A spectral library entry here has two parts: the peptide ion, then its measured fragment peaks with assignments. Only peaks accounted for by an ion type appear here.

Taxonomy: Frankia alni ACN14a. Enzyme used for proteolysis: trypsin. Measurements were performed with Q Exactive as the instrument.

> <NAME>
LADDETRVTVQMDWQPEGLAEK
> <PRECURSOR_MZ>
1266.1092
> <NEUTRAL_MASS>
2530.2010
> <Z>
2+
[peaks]
227.103 : 5 <PE internal>;
258.145 : 7 <y2-H2O>;
276.155 : 9 <y2>;
284.125 : 11 <PEG internal>;
347.193 : 22 <y3>;
397.208 : 7 <PEGL internal>;
460.277 : 7 <y4>;
468.246 : 7 <PEGLA internal>;
517.298 : 28 <y5>;
597.286 : 15 <PEGLAE internal>;
725.382 : 10 <y7-H2O>;
743.393 : 100 <y7>;
801.376 : 6 <b7>;
854.432 : 9 <y8-NH3>;
871.456 : 5 <y8>;
872.446 : 4 <a8>;
900.439 : 7 <b8>;
994.501 : 7 <y17(2+)>;
1001.494 : 7 <b9>;
1057.531 : 31 <y9>;
1072.565 : 5 <a10>;
1100.560 : 15 <b10>;
1116.542 : 9 <y19(2+)>;
1117.041 : 14 <y19(2+) isotope>;
1172.560 : 7 <y10>;
1228.612 : 11 <b11>;
1257.104 : 9 <precursor-H2O(2+)>;
1303.599 : 5 <y11>;
1304.604 : 5 <y11 isotope>;
1331.661 : 3 <a12>;
1359.665 : 10 <b12>;
1414.623 : 4 <y12-NH3>;
1431.660 : 8 <y12>;
1474.685 : 53 <b13>;
1530.737 : 3 <y13>;
1632.765 : 4 <a14>;
1660.762 : 15 <b14>;
1760.839 : 18 <a15>;
1770.806 : 3 <b15-H2O>;
1788.833 : 77 <b15>;
2014.933 : 12 <b17>;
2071.928 : 5 <b18>;
2256.044 : 4 <b20>
Est. probability: 0.99

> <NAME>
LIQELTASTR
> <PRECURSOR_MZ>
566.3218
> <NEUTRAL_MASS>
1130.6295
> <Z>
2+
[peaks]
84.045 : 6 <imm E-H2O>;
86.097 : 100 <imm L/I>;
101.071 : 16 <imm Q>;
102.056 : 4 <imm E>;
131.082 : 14 <AS-CO internal>;
159.077 : 24 <AS internal>;
175.120 : 20 <y1>;
189.087 : 6 <ST internal>;
199.181 : 63 <a2>;
215.139 : 12 <LT internal>;
227.176 : 16 <b2>;
240.099 : 4 <QE-H2O internal>;
242.150 : 4 <IQ internal>;
243.134 : 17 <EL internal>;
258.109 : 11 <QE internal>;
276.167 : 5 <y2>;
355.235 : 7 <b3>;
363.199 : 11 <y3>;
371.193 : 6 <IQE internal>;
373.209 : 4 <LTAS internal>;
434.236 : 18 <y4>;
444.232 : 35 <y8-H2O(2+)>;
484.276 : 4 <b4>;
535.284 : 31 <y5>;
648.368 : 27 <y6>;
777.411 : 32 <y7>;
887.466 : 5 <y8-H2O>;
888.445 : 10 <y8-NH3>;
905.469 : 48 <y8>
Est. probability: 0.99

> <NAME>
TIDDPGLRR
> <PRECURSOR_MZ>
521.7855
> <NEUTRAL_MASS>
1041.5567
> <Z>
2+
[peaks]
86.097 : 2 <imm L/I>;
112.087 : 2 <imm R-NH3>;
175.119 : 6 <y1>;
187.144 : 16 <a2>;
215.139 : 3 <b2>;
291.180 : 4 <y5-NH3(2+)>;
299.693 : 100 <y5(2+)>;
357.206 : 6 <y6(2+)>;
424.266 : 2 <PGLR internal>;
581.352 : 4 <y5-NH3>;
598.378 : 5 <y5>;
811.406 : 2 <y7-NH3>
Est. probability: 0.99

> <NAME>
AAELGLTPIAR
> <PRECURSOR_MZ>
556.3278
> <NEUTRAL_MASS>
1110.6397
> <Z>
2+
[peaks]
84.045 : 9 <imm E-H2O>;
86.097 : 67 <imm L/I>;
102.055 : 19 <imm E>;
115.087 : 32 <a2>;
143.082 : 78 <b2>;
143.118 : 5 <LG-CO internal>;
171.113 : 8 <LG internal>;
175.119 : 33 <y1>;
183.150 : 6 <PI-CO internal>;
197.129 : 7 <LT-H2O internal>;
201.087 : 9 <AE internal>;
211.144 : 4 <PI internal>;
215.139 : 14 <LT internal>;
225.123 : 4 <EL-H2O internal>;
243.133 : 5 <EL internal>;
244.128 : 5 <a3>;
246.156 : 6 <y2>;
254.150 : 4 <GLT-H2O internal>;
272.124 : 57 <b3>;
272.160 : 4 <GLT internal>;
300.156 : 5 <ELG internal>;
314.170 : 4 <AEL internal>;
439.267 : 9 <y4-NH3>;
442.230 : 5 <b5>;
456.293 : 36 <y4>;
670.424 : 20 <y6>;
727.448 : 100 <y7>;
840.531 : 35 <y8>;
969.577 : 7 <y9>
Est. probability: 0.99

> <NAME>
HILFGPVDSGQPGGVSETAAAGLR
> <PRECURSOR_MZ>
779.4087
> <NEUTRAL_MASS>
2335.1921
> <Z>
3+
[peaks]
175.120 : 16 <y1>;
186.087 : 6 <GQ internal>;
203.066 : 7 <DS internal>;
212.103 : 26 <PGG internal>;
223.155 : 13 <a2>;
251.150 : 16 <b2>;
273.120 : 6 <SGQ internal>;
311.171 : 17 <PGGV internal>;
333.192 : 12 <b6(2+)>;
345.224 : 8 <y3>;
346.224 : 15 <b3-H2O>;
364.233 : 12 <b3>;
369.176 : 7 <GPVD internal>;
382.726 : 6 <b7(2+)>;
416.260 : 8 <y4>;
487.298 : 11 <y5>;
511.304 : 17 <b4>;
558.338 : 15 <y6>;
568.324 : 32 <b5>;
584.312 : 7 <y13-H2O(2+)>;
593.315 : 60 <y13(2+)>;
659.386 : 27 <y7>;
764.446 : 23 <b7>;
875.459 : 88 <y9>;
879.472 : 22 <b8>;
974.526 : 10 <y10>;
1023.525 : 12 <b10>;
1031.551 : 19 <y11>;
1088.568 : 30 <y12>;
1133.574 : 7 <b11-H2O>;
1151.587 : 55 <b11>;
1185.623 : 100 <y13>
Est. probability: 0.99